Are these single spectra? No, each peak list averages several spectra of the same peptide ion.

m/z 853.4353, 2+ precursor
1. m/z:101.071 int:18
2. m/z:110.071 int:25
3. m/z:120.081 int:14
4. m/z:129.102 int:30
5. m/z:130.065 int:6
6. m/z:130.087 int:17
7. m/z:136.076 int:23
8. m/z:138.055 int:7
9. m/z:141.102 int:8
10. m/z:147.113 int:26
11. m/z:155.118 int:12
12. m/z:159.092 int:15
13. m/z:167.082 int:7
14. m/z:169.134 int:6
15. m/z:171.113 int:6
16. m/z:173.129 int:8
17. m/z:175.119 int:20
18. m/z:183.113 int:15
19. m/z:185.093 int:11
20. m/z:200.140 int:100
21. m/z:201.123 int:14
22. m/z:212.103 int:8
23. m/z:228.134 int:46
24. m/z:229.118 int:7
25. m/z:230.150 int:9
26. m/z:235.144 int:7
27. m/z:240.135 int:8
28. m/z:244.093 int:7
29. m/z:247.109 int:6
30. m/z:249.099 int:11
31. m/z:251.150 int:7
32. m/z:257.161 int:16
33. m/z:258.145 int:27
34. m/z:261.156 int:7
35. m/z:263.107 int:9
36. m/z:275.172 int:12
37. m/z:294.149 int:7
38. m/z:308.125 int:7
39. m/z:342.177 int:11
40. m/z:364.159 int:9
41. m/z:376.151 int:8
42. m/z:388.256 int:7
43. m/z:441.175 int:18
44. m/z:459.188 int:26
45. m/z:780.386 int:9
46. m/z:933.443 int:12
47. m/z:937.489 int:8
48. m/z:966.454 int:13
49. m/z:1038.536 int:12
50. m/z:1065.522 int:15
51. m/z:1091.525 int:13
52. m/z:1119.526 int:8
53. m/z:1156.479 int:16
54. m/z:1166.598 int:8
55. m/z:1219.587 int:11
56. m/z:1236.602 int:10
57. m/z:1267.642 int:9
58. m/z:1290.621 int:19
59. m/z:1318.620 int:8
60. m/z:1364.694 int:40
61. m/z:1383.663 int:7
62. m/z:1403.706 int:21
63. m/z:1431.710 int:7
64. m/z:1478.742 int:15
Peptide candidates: {"NINPTQTAAWQALQK and a sodium ion in place of a proton (+21.982 Da), position not fixed by the fragments": "good"}
From protein: Glucose-6-phosphate isomerase (pgi, P0A6T1); Residues: 3-17
Ion assignments:
mz,ion
937.489,y(8)+
1038.536,y(9)+
1166.598,y(10)+
1267.642,y(11)+
1364.694,y(12)+
1478.742,y(13)+
228.134,b(2)+
342.177,b(3)+
200.140,a(2)+
101.071,immonium Q
159.092,immonium W

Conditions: The biological material was derived from Escherichia coli. The fragments were produced by HCD.